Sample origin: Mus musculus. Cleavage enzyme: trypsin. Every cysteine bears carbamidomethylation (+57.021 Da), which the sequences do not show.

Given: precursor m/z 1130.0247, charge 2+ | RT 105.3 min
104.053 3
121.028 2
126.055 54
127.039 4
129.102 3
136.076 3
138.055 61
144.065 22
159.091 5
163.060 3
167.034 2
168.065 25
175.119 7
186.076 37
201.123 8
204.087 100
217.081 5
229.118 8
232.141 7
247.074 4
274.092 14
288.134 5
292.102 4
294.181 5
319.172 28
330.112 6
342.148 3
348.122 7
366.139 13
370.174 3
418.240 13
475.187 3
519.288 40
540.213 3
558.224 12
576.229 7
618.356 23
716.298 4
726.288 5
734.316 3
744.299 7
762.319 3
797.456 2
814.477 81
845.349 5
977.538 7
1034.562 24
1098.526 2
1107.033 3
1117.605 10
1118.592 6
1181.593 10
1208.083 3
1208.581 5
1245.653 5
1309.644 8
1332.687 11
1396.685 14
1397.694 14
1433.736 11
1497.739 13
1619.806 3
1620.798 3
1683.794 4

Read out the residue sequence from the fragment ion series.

With a charge of 2+, the precursor at m/z 1130.0247 amounts to 2258.035 Da as a neutral molecule.

We read the y series from the C-terminus, starting from water plus a proton (19.018):
y1 175.119: +156.101 = R
y2 232.141: +57.022 = G
y3 319.172: +87.031 = S
y4 418.240: +99.068 = V
y5 519.288: +101.048 = T
y6 618.356: +99.068 = V
y8 814.477: +196.121 = a gap consistent with P + V
y9 977.538: +163.061 = Y
y10 1034.562: +57.024 = G
y11 1181.593: +147.031 = M(+15.99)
y12 1309.644: +128.051 = Q
y13 1396.685: +87.041 = S
y14 1497.739: +101.054 = T
The last y ion falls 761.30 short of MH+, which corresponds to a stretch of undetermined residues

b series, reading in from the N-terminus, initial value a proton (1.007):
b2 229.118: +228.111 = a gap consistent with D + L/I, or E + V, or M + P
b4 475.187: +246.069 = a gap consistent with D + M
b5 576.229: +101.042 = T
b6 762.319: +186.090 = W

That gives [gap 228.111][gap 246.069]TWTSQM[+15.9949]GY[gap 196.121]VTVSGR; these steps do not settle the rest.

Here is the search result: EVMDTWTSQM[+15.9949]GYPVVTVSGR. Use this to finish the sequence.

228.111 = EV (calculated 228.111)
246.069 = MD (calculated 246.067)
196.121 = PV (calculated 196.121)
Whole peptide: calculated 2258.035 Da, measured 2258.035.

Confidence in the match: 0.99
Peak identities:
104.05	M immonium
136.08	Y immonium
159.09	W immonium
175.12	y_1
201.12	a_2
217.08	int DT
229.12	b_2
232.14	y_2
247.07	int MD
288.13	int TW
319.17	y_3
330.11	int MDT-H2O
342.15	b_3-H2O
348.12	int MDT
418.24	y_4
475.19	b_4
519.29	y_5
558.22	b_5-H2O
576.23	b_5
618.36	y_6
734.32	a_6
744.30	b_6-H2O
762.32	b_6
797.46	y_8-NH3
814.48	y_8
845.35	b_7-H2O
977.54	y_9
1034.56	y_10
1117.61	y_11-CH4SO
1181.59	y_11
1245.65	y_12-CH4SO
1309.64	y_12
1332.69	y_13-CH4SO
1396.69	y_13
1397.69	y_13 iso1
1433.74	y_14-CH4SO
1497.74	y_14
1619.81	y_15-CH4SO
1620.80	y_15-CH4SO iso1
1683.79	y_15